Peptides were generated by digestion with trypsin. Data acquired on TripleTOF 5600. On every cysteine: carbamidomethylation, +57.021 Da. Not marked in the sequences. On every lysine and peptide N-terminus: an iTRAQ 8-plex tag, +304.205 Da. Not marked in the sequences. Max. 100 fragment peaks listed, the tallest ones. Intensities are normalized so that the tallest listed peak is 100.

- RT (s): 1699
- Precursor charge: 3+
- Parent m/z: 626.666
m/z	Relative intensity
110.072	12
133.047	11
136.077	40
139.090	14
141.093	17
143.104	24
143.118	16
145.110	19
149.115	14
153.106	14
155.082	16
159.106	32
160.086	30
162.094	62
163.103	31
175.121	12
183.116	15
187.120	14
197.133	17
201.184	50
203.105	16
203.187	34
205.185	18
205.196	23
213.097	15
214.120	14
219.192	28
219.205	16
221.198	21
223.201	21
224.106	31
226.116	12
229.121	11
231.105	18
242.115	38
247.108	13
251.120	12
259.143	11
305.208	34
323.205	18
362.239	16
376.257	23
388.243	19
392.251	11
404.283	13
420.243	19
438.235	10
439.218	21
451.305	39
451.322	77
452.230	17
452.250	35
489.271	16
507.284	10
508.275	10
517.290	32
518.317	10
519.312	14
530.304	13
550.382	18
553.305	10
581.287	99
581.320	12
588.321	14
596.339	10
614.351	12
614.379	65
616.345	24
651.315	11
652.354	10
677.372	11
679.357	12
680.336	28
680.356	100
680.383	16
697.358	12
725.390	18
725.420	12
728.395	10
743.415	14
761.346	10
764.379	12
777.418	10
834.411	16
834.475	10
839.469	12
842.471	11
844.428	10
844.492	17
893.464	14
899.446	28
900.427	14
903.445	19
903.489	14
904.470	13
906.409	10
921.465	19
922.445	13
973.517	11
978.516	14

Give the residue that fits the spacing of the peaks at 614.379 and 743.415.
The separation is 129.036, consistent with glutamate (E) at residue mass 129.043.

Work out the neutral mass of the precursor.
It comes to 1876.976 Da, via (m/z − 1.00728) × 3.

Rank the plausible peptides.
M[Oxidation]EVPGSITEYK
Confidence: 0.90

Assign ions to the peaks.
ion	m/z
imm Y	136.08
int PGS	242.12
y(1)	451.32
b(1)	452.25
b(2)-CH4SO	517.29
a(2)	553.31
b(2)	581.29
y(2)	614.38
a(3)	652.35
b(3)	680.36
y(3)-H2O	725.42
y(3)	743.42
b(4)	777.42
a(6)	893.46
b(6)-H2O	903.45
b(6)	921.47

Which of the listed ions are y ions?
y1, y2 and y3.